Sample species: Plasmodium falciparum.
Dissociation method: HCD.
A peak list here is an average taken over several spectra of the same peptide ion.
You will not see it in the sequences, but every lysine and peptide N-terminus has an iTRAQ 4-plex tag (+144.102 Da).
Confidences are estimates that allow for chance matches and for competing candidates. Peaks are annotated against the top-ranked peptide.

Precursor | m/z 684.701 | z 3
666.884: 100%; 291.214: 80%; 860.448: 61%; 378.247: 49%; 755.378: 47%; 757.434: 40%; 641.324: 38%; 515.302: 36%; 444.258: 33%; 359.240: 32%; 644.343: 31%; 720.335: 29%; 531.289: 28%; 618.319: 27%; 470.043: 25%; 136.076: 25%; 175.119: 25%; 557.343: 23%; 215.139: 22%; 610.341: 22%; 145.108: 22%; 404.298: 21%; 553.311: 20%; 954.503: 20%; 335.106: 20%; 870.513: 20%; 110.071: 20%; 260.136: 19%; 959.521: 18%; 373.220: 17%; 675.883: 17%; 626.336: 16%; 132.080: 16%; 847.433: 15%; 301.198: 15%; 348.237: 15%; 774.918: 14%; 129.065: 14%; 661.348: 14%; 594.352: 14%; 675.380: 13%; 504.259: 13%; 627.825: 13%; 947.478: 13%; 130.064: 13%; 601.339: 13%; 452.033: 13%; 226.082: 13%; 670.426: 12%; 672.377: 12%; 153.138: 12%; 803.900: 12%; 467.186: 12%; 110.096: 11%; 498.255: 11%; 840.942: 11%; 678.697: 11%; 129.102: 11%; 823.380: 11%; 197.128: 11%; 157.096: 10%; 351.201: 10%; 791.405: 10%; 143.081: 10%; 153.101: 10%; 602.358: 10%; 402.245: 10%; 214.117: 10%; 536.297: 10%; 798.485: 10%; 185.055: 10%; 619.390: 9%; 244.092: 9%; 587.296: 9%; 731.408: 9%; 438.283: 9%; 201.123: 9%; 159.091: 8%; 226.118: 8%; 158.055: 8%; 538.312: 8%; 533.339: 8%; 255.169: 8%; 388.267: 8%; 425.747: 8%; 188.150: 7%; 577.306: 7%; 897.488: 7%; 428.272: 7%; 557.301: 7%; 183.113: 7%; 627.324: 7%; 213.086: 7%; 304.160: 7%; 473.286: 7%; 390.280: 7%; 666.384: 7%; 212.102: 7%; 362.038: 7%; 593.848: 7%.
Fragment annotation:
y1: 175.119
y3: 359.240
y5: 531.289
y6: 618.319
y7: 731.408
y8: 860.448
y9: 947.478
y10^2: 610.341
y11^2: 666.884
y13^2: 774.918
b1: 260.136
b2: 373.220
b3: 504.259
b5: 720.335
b7^2: 553.311
b9^2: 661.348
b13^2: 847.433
y10-H2O^2: 601.339
b4-H2O: 587.296
prec-H2O^3: 678.697
int(TDLK): 602.358
cleaved tag: 145.108
Candidates, best first:
1. DLMTDLKSEISGDLAR, probability 99%
Modified residues: only the fixed ones; Chemical formula: C81[13C]6H150N22[15N]2O30S; Monoisotopic mass: 2051.0812 Da; Matched intensity: 31%; Backbone bonds with an ion: 12 of 15